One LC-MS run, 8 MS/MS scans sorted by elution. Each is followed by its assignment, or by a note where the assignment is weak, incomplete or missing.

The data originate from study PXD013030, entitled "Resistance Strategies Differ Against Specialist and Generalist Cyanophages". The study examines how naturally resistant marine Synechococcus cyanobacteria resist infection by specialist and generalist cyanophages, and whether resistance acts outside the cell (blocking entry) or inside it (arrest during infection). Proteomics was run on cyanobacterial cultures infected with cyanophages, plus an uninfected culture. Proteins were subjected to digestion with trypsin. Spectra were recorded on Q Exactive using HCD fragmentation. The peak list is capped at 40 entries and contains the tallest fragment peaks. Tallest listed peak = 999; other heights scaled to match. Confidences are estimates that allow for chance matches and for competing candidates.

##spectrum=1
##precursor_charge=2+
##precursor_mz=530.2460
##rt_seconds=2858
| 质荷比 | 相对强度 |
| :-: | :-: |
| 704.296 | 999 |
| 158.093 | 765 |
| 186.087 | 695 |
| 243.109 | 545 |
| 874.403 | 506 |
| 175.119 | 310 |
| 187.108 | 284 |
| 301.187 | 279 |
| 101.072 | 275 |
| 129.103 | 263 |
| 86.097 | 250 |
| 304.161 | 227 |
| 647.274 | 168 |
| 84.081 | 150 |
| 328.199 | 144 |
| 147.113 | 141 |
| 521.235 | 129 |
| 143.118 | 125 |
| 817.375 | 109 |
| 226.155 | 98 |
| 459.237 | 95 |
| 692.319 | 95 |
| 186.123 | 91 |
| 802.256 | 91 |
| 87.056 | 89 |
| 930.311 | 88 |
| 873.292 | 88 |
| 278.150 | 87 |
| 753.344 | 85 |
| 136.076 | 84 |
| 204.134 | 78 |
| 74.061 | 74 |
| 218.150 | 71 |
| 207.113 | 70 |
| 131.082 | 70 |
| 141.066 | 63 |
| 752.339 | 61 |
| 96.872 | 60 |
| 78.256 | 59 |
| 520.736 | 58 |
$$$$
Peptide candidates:
1) [Carbamidomethyl]-GAGIGGGNDER (confidence 35%)
2) [Carbamidomethyl]-GAGLGGGNDER (confidence 35%)
Labelled peaks (top candidate):
| m/z | ion |
|---|---|
| 175.119 | y1 |
| 304.161 | y2 |
| 647.274 | y6 |
| 704.296 | y7 |
| 817.375 | y8 |
| 874.403 | y9 |
| 186.087 | b2 |
| 243.109 | b3 |
| 87.056 | a1 |
| 158.093 | a2 |
| 521.235 | prec-H2O^2 |
| 86.097 | imm. L/I |

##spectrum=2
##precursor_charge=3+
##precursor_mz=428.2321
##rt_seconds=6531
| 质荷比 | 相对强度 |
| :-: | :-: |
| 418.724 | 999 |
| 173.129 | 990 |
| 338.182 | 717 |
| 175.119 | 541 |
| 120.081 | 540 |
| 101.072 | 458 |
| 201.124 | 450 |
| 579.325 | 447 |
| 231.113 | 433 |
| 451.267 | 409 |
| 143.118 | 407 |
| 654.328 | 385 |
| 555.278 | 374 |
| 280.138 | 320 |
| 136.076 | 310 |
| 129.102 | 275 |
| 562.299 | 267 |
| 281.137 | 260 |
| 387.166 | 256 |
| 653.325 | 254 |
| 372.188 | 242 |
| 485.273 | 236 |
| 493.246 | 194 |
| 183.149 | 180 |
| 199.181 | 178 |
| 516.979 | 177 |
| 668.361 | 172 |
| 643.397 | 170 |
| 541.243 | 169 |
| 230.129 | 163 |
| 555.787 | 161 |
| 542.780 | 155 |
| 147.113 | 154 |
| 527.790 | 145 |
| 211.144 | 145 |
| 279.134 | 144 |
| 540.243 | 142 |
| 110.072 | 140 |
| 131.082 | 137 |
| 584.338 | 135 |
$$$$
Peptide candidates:
1) KGDAIQLSFSSK with an M+2 precursor (confidence 45%)
2) KGDAIQ[Deamidated]LSFSSK with an M+1 precursor (confidence 25%)
Labelled peaks (top candidate):
| m/z | ion |
|---|---|
| 147.113 | y1 |
| 555.278 | y5 |
| 668.361 | y6 |
| 372.188 | b4 |
| 485.273 | b5 |
| 129.102 | y1-H2O |
| 101.072 | imm. Q |
| 120.081 | imm. F |

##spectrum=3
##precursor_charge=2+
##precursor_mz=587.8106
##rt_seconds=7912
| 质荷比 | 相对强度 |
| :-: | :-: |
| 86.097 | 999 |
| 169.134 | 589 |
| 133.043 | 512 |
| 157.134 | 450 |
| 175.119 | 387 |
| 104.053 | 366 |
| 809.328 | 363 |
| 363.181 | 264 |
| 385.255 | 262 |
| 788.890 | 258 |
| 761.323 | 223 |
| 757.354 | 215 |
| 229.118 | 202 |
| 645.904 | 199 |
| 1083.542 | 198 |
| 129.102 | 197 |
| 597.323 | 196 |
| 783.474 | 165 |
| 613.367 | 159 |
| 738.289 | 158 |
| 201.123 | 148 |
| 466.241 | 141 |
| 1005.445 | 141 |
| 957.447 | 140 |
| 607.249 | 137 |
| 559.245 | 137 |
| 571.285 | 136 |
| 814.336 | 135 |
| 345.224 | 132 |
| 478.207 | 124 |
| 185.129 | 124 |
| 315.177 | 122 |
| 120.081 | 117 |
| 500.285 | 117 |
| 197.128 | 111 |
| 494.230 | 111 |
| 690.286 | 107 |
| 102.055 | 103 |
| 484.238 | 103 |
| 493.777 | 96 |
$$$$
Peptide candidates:
1) SSSEGLIDPLR with an M+1 precursor (confidence 99%)
Monoisotopic mass: 1172.6037 Da
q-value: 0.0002
Stretches of unproven order: S1-E4, G5-L6, P9-L10
Labelled peaks:
| m/z | ion |
|---|---|
| 175.119 | y1 |
| 385.255 | y3 |
| 500.285 | y4 |
| 613.367 | y5 |
| 783.474 | y7 |
| 86.097 | imm. L/I |
| 102.055 | imm. E |

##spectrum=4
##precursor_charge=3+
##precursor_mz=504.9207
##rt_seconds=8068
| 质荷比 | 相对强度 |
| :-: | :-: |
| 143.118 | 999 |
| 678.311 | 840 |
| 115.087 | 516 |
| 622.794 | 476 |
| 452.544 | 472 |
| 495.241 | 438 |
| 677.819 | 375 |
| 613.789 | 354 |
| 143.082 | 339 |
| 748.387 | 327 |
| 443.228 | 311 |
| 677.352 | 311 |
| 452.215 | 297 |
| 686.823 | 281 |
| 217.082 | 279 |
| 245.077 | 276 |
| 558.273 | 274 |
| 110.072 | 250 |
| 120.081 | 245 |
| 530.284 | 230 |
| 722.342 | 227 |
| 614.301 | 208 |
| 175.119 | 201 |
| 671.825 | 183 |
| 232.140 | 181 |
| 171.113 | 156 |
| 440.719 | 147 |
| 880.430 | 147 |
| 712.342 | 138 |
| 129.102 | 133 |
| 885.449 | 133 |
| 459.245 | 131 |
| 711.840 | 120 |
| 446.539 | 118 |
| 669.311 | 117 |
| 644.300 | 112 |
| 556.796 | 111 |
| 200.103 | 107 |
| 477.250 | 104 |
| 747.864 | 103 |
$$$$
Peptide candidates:
1) [Carbamidomethyl]-LDDGTHNLLGC[Carbamidomethyl]LK (confidence 40%)
Labelled peaks:
| m/z | ion |
|---|---|
| 477.250 | y4 |
| 556.796 | y10^2 |
| 671.825 | y12^2 |
| 171.113 | b1 |
| 129.102 | y1-H2O |
| 143.118 | a1 |
| 110.072 | imm. H |

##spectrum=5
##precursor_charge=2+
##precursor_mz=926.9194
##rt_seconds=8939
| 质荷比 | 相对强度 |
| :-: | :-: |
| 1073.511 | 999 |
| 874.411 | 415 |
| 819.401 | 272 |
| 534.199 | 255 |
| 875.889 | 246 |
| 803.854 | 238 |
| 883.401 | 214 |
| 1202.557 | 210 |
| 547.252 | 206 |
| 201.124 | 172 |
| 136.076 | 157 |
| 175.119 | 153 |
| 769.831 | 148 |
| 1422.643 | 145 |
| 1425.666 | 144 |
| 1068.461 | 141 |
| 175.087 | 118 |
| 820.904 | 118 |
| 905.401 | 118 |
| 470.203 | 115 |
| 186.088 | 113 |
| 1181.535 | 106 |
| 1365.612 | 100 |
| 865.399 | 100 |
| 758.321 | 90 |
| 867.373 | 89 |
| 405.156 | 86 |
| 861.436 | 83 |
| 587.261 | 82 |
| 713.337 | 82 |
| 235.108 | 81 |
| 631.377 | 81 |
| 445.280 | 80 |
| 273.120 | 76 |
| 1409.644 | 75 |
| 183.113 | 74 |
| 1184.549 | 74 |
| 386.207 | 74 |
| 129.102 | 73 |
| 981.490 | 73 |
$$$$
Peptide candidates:
1) EVW[Oxidation]GYEPDDDIETIR (confidence 70%)
Labelled peaks:
| m/z | ion |
|---|---|
| 175.119 | y1 |
| 631.377 | y5 |
| 861.436 | y7 |
| 1073.511 | y9 |
| 1202.557 | y10 |
| 1365.612 | y11 |
| 1422.643 | y12 |
| 1184.549 | y10-H2O |
| 803.854 | y13-H2O^2 |
| 470.203 | b4-H2O |
| 201.124 | a2 |
| 136.076 | imm. Y |

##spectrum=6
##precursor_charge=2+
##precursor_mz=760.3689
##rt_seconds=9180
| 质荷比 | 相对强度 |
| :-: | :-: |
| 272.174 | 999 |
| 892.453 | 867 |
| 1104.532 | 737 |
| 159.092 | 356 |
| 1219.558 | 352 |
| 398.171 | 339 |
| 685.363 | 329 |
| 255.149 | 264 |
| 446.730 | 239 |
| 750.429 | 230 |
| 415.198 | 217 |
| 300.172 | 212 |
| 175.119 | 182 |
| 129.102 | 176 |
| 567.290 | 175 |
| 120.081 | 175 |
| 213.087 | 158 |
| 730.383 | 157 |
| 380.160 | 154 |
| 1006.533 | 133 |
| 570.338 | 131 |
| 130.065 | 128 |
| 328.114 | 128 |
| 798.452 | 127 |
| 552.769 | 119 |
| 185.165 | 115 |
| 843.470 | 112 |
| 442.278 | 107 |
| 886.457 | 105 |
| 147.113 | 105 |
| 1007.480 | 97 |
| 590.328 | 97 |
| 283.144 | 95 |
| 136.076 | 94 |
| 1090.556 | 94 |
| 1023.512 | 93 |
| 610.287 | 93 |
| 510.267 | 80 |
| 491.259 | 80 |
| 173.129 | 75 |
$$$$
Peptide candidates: none found

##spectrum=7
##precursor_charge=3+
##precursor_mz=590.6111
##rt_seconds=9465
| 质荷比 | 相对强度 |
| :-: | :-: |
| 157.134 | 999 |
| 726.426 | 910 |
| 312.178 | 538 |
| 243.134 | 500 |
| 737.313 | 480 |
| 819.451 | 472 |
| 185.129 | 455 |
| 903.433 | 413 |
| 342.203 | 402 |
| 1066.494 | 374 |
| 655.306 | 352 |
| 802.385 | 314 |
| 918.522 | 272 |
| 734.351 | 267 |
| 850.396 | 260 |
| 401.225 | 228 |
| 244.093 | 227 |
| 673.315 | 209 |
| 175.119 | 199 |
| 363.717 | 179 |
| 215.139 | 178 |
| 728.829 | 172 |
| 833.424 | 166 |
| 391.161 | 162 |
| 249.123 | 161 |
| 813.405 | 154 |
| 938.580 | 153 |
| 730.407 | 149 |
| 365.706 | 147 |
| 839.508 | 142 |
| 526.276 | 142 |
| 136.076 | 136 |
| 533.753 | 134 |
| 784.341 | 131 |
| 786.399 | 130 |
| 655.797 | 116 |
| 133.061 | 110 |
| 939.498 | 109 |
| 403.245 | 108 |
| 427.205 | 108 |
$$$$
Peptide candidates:
1) ALEFN[Deamidated]QYTFEVDHR (confidence 85%)
2) ALEFNQ[Deamidated]YTFEVDHR (confidence 10%)
Monoisotopic mass: 1768.8057 Da
Precursor mass error: +3.3 ppm
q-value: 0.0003
Stretches of unproven order: A1-L2, F4-Q6, F9-E10
Labelled peaks (top candidate):
| m/z | ion |
|---|---|
| 175.119 | y1 |
| 312.178 | y2 |
| 427.205 | y3 |
| 526.276 | y4 |
| 802.385 | y6 |
| 903.433 | y7 |
| 1066.494 | y8 |
| 533.753 | y8^2 |
| 728.829 | y11^2 |
| 185.129 | b2 |
| 784.341 | y12-H2O^2 |
| 157.134 | a2 |
| 215.139 | internal LE-CO |
| 243.134 | internal LE |
| 244.093 | internal N[Deamidated]Q |
| 249.123 | internal TF |
| 391.161 | internal FN[Deamidated]Q |
| 136.076 | imm. Y |

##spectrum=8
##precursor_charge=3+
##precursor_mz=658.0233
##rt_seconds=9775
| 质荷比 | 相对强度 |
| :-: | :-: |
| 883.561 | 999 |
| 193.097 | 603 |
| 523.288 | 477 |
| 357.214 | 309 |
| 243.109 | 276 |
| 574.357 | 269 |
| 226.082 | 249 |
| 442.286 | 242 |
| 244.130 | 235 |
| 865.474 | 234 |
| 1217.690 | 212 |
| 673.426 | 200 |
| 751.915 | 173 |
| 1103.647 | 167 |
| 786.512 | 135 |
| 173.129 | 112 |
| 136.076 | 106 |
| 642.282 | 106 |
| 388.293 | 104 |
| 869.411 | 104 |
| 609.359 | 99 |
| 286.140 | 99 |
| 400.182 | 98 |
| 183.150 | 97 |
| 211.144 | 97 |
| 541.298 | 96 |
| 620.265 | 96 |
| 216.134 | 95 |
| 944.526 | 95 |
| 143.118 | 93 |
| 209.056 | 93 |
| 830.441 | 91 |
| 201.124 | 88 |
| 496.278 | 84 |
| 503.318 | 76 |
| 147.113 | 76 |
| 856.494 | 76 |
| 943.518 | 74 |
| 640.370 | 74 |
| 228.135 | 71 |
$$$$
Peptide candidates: no peptide assigned